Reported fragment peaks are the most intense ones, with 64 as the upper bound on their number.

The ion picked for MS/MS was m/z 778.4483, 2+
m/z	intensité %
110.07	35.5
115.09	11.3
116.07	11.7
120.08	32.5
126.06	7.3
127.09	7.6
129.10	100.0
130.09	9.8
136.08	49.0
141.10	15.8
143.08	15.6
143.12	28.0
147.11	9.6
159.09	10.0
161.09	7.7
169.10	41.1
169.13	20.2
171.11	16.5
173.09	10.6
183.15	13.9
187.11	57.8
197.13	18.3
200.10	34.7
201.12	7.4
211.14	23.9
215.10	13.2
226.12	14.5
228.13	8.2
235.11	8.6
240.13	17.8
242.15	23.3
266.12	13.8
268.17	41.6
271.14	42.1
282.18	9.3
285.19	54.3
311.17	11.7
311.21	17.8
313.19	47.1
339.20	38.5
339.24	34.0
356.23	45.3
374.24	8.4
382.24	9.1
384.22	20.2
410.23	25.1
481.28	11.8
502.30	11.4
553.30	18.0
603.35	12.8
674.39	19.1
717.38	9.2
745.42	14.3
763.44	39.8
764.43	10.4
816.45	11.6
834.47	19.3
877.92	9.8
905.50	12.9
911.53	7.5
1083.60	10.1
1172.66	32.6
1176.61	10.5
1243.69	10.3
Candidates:
* AAGIAPAVAAPLKYTAA (0.99)
Chemical formula: C72H118N18O20
Error: +3.3 ppm
Backbone bonds with an ion: 10 of 16
Organism: Hermetia illucens
Stretches of unproven order: A7-V8, P11-L12, K13-T15
Peak labels: 115.09 -> a2; 136.08 -> Imm-Y; 143.08 -> b2; 161.09 -> y2; 200.10 -> b3; 240.13 -> int APA; 242.15 -> int AGI; 268.17 -> int PAV; 282.18 -> int IAP; 285.19 -> a4; 313.19 -> b4; 339.20 -> int GIAP; 339.24 -> int PLK; 356.23 -> a5; 384.22 -> b5; 481.28 -> b6; 502.30 -> int PLKY; 553.30 -> y5; 603.35 -> int PLKYT; 674.39 -> int PLKYTA; 745.42 -> y7-H2O; 763.44 -> y7; 816.45 -> y8-H2O; 834.47 -> y8; 905.50 -> y9; 1172.66 -> y12; 1243.69 -> y13

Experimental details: Sample source (organism): Hermetia illucens. Sample conditions: material: whole larvae; time: fifth-instar larvae, 24 h after challenge; treatment: untreated control; extract: 8 M urea lysate, ultrafiltration filtrate (peptides). No protease was used to prepare these peptides. The measurements used Q Exactive HF-X as the mass spectrometer and HCD for fragmentation.